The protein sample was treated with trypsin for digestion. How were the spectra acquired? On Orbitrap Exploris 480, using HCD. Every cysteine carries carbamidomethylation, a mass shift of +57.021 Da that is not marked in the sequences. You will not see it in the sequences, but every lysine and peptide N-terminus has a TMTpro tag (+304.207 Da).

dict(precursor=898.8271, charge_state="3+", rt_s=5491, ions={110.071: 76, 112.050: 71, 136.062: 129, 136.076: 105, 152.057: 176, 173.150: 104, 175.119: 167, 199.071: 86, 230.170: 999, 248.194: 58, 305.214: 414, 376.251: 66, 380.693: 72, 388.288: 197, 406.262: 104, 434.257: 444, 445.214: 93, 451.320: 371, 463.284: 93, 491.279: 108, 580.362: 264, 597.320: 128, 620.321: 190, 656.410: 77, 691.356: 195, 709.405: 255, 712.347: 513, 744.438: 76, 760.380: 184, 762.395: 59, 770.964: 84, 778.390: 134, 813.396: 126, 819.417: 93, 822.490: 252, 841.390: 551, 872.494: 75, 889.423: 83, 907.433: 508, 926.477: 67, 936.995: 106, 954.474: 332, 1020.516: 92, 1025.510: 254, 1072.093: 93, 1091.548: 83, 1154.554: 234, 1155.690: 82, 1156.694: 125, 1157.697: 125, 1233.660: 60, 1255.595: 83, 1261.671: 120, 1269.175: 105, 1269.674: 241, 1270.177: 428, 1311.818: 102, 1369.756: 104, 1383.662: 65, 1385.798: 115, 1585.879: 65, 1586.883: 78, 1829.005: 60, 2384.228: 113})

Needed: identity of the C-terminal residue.
It is lysine (K).

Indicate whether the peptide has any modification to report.
No, none to report.

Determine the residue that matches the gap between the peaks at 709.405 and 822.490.
With a residue mass of 113.084, leucine or isoleucine (L/I) matches the gap of 113.085.

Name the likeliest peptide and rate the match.
EYDELAETQGKLEEK
Confidence in the match: 99%

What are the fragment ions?
136.076: Imm-Y, 305.214: tag ion, 406.262: a1, 434.257: b1, 451.320: y1, 580.362: y2, 597.320: b2, 656.410: y6^2, 709.405: y3, 712.347: b3, 770.964: y8^2, 813.396: a4, 822.490: y4, 841.390: b4, 926.477: a5, 936.995: b11^2, 954.474: b5, 1025.510: b6, 1154.554: b7, 1255.595: b8, 1311.818: y6, 1383.662: b9

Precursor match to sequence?
The theoretical m/z is 898.8267, which gives an error of +0.5 ppm.

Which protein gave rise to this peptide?
Lysine-specific histone demethylase 1A (KDM1A, O60341), residues 493 to 507.

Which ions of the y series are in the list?
y1, y2, y3, y4, y6 and y8.

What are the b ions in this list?
b1, b2, b3, b4, b5, b6, b7, b8, b9 and b11.